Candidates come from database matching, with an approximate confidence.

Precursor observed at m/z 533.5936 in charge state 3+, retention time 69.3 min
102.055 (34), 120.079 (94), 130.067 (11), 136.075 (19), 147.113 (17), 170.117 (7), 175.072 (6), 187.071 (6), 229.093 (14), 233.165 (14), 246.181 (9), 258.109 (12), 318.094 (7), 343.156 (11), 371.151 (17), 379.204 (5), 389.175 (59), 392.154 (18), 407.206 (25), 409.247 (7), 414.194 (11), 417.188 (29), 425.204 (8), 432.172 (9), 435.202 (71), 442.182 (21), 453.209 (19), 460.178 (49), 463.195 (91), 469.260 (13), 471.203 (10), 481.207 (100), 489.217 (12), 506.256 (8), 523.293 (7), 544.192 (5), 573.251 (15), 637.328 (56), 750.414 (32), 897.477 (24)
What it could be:
  DSDAAIEFINNYVK, very strong, 99%
Elemental formula: C71H107N17O25 | Error: -2.1 ppm | Bonds covered: 9 of 13 | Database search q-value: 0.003 | Neutral mass: 1597.759 Da | Residues whose order the peaks leave open: D1-D3, A4-I6
Ions assigned: immonium E = 102.06, immonium F = 120.08, immonium Y = 136.08, y1+ = 147.11, a2+ = 175.07, y2+ = 246.18, internal DAA = 258.11, b3+ = 318.09, internal NNY = 392.15, y3+ = 409.25, y4-NH3+ = 506.26, y4+ = 523.29, b6+ = 573.25, y5+ = 637.33, y6+ = 750.41, y7+ = 897.48

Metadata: enzyme=trypsin.